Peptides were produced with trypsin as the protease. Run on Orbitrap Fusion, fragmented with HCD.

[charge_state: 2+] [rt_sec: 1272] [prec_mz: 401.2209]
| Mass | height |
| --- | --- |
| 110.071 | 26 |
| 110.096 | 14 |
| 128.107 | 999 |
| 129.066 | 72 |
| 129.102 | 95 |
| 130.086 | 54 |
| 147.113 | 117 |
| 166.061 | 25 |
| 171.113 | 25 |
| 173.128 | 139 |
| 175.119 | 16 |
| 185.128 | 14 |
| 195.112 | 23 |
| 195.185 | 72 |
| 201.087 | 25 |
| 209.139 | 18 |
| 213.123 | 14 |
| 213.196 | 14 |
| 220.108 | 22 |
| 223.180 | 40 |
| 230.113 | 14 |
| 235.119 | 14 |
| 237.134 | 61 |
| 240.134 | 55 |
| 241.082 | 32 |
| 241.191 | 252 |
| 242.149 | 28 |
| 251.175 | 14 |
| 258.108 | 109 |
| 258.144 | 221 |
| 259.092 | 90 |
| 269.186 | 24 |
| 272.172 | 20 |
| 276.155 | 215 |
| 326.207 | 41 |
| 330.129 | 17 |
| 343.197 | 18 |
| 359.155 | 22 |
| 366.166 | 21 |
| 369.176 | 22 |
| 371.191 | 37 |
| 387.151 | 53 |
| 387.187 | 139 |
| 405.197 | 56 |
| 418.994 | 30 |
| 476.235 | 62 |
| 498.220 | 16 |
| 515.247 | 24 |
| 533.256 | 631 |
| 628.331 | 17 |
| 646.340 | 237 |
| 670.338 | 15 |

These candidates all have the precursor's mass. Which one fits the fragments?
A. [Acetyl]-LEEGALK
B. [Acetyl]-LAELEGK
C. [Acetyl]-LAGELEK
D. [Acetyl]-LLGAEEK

D fits best. b and y ions matched in the spectrum: 2 for A, 2 for B, 3 for C and 8 for D.

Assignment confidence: 85%
Annotated peaks:
128.107,a1
129.066,int. GA
129.102,y1-H2O
130.086,y1-NH3
147.113,y1
171.113,int. LG
201.087,int. AE
241.082,int. EE-H2O
241.191,a2
242.149,int. LGA
251.175,b2-H2O
258.108,int. GAE
258.144,y2-H2O
259.092,int. EE
269.186,b2
276.155,y2
326.207,b3
330.129,int. AEE
371.191,int. LGAE
387.151,int. GAEE
387.187,y3-H2O
405.197,y3
476.235,y4
515.247,y5-H2O
533.256,y5
628.331,y6-H2O
646.340,y6